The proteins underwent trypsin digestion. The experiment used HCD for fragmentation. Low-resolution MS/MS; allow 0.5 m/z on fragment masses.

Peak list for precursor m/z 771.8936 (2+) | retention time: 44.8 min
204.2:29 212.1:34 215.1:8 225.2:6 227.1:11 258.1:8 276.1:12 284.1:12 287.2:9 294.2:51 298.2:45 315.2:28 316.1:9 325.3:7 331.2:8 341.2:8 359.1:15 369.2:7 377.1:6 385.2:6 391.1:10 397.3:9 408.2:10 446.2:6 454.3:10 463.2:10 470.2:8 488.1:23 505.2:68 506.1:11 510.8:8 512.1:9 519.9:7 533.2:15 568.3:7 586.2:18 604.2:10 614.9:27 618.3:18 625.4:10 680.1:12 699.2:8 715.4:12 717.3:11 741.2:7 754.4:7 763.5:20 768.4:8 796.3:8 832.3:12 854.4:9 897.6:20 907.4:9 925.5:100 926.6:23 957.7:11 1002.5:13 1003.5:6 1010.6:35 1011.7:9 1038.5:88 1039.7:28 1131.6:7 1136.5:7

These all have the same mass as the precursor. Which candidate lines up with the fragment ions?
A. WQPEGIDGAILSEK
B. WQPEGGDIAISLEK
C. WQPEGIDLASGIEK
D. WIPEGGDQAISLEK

Pick C, WQPEGIDLASGIEK.

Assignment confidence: very high
Fragment ions: y2-H2O = 258.1, y2 = 276.1, a2 = 287.2, b2-NH3 = 298.2, b2 = 315.2, y7^2 = 359.1, y4 = 446.2, y5 = 533.2, y6-H2O = 586.2, y6 = 604.2, y12^2 = 614.9, y7 = 717.3, y8 = 832.3, y10 = 1002.5, y10 isotope = 1003.5, b9 = 1010.6, b9 isotope = 1011.7, y11 = 1131.6, b11-H2O = 1136.5